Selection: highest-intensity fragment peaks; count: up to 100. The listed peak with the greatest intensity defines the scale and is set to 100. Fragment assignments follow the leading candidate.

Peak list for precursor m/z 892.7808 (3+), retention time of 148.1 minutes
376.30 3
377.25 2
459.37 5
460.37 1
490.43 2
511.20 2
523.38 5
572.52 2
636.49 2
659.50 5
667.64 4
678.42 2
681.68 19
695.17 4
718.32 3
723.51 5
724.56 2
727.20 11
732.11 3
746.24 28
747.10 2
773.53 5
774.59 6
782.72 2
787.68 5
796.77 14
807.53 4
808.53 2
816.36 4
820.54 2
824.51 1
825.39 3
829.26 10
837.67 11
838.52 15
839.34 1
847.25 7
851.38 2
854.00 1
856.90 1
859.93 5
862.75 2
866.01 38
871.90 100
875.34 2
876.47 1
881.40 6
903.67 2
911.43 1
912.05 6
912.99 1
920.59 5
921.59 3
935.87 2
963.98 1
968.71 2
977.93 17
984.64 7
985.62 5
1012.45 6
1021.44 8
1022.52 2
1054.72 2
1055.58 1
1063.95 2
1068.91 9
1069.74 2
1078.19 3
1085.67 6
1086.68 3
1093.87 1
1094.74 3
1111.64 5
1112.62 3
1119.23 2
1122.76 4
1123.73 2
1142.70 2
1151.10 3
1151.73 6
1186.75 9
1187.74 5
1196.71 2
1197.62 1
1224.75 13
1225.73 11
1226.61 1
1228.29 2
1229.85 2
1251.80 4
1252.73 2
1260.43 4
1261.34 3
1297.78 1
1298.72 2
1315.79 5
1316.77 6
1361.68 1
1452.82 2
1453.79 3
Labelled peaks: y1 (376.30); y2 (523.38); y3 (636.49); y4 (723.51); y5 (837.67); y6 (984.64); y7 (1085.67); y8 (1186.75); y9 (1315.79); y10 (1452.82); y10++ (727.20); b2 (490.43); b4 (678.42); b5 (807.53); b7 (1054.72); b8 (1111.64); b9 (1224.75); b10++ (681.68); b11++ (746.24); b12++ (796.77); b14++ (920.59); b15++ (977.93); y5-NH3 (820.54); b17-H2O++ or b17-NH3++ (1068.91); y4 isotope (724.56); b5 isotope (808.53); y6 isotope (985.62); b7 isotope (1055.58); y7 isotope (1086.68); b8 isotope (1112.62); y8 isotope (1187.74); b9 isotope (1225.73)
Candidate sequences: {"[+229.1629]-FLGMESC[+57.0215]GIHETTFNSIM[+15.9949]K[+229.1629]": 0.99}
Elemental formula: C111[13C]8H188N26[15N]2O35S3 | Bond coverage: 15 of 18 | Measured neutral mass: 2675.321 Da | Specificity: one end was not made by the enzyme | Residues whose order the peaks leave open: F1-L2, G3-M4, S6-C7

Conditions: This sample is of Homo sapiens origin. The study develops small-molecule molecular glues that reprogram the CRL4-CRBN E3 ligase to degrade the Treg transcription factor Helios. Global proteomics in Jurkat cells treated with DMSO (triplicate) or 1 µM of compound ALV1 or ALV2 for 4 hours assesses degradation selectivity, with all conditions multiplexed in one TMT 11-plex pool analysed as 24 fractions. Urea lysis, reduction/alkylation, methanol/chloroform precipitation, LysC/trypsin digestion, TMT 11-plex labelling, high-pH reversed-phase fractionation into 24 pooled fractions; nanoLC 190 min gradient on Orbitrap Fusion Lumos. Experimental condition: run type: fraction series; strain: Jurkat; material: cells; health: T-cell acute lymphoblastic leukemia cell line; time: 4 hours; tmt channels: vehicle (DMSO) x3, ALV1 1 µM, ALV2 1 µM; fraction: 18. The digesting enzyme was trypsin. Note that the data were acquired on Orbitrap Fusion Lumos with CID fragmentation. Fragments were measured at unit resolution, so match them within 0.5 m/z.